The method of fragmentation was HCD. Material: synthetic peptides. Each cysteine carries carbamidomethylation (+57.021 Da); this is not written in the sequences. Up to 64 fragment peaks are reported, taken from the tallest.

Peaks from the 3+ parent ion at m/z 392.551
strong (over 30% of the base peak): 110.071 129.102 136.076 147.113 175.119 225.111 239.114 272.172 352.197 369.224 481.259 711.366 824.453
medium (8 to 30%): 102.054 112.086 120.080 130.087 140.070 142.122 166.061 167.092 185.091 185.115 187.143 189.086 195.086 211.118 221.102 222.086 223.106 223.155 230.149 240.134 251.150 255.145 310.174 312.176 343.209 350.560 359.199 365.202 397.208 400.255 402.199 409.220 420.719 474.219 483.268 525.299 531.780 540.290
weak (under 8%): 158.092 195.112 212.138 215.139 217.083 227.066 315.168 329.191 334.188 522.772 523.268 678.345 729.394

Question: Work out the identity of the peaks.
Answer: [(147.113, "y1 +K"), (310.174, "y2 +Y"), (397.208, "y3 +S"), (525.299, "y4 +K"), (711.366, "y6 +GE"), (824.453, "y7 +I"), (481.259, "y8^2+ +H"), (531.780, "y9^2+ +T"), (215.139, "b2 +IT"), (352.197, "b3 +H"), (129.102, "y1-H2O"), (130.087, "y1-NH3"), (522.772, "y9-H2O^2+"), (523.268, "y9-NH3^2+"), (334.188, "b3-H2O"), (187.143, "a2"), (315.168, "int GEK"), (402.199, "int GEKS"), (409.220, "int THIG"), (102.054, "Imm-E"), (110.071, "Imm-H"), (136.076, "Imm-Y")]

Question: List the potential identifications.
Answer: ITHIGEKSYK (confidence 99%)

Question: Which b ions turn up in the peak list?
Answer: b2 and b3.

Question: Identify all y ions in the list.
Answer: y1, y2, y3, y4, y6, y7, y8 and y9.

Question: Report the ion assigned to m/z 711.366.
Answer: The annotation at m/z 711.366 is y6, which stands for the last 6 residues (GEKSYK), charge 1+.